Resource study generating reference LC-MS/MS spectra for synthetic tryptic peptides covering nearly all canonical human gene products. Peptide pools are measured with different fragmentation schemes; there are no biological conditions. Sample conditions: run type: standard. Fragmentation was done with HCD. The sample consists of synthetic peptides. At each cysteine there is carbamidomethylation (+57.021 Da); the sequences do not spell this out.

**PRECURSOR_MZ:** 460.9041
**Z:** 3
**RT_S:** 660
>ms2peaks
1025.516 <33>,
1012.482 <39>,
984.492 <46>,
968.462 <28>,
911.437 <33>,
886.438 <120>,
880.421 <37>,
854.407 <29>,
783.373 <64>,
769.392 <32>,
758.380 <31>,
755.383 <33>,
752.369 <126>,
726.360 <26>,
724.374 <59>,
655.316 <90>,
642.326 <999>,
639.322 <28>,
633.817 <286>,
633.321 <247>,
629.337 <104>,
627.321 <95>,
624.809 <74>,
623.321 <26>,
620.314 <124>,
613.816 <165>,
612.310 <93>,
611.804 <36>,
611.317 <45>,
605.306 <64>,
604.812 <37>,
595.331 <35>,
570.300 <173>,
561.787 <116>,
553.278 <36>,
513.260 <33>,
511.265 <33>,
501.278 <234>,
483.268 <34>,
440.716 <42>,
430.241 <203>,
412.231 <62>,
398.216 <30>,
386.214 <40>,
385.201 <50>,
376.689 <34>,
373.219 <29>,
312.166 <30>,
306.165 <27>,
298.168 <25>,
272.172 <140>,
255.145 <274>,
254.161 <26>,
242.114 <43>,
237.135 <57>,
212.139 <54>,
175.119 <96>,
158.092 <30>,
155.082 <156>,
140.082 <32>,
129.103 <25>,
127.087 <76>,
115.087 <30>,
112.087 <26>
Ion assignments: y1 175.119 | y2 272.172 | y3 373.219 | y4 430.241 | y5 501.278 | y6 629.337 | y7 758.380 | y9 886.438 | y11^2 570.300 | y12^2 613.816 | y13^2 642.326 | b2 155.082 | b3 242.114 | b7 623.321 | b7^2 312.166 | b8 752.369 | b8^2 376.689 | b9 880.421 | b9^2 440.716 | y1-NH3 158.092 | y2-H2O 254.161 | y2-NH3 255.145 | y4-H2O 412.231 | y5-H2O 483.268 | y6-NH3 612.310 | y6-H2O^2 306.165 | y10-NH3 1025.516 | y10-NH3^2 513.260 | y11-NH3^2 561.787 | y12-H2O^2 604.812 | y13-H2O^2 633.321 | y13-NH3^2 633.817 | a2 127.087 | a7 595.331 | a8 724.374 | int GSPR 398.216 | int PRGAE 511.265 | int PRGAEQ 639.322 | imm. R-NH3 112.087
Top candidate: PGSPRGAEQAGTPR (confidence 0.99)
Elemental formula: C56H93N21O20; Precursor mass error: -0.1 ppm; Matched intensity: 78%; Bond coverage: 11 of 13; Order taken from the database: P4-R5, G6-A7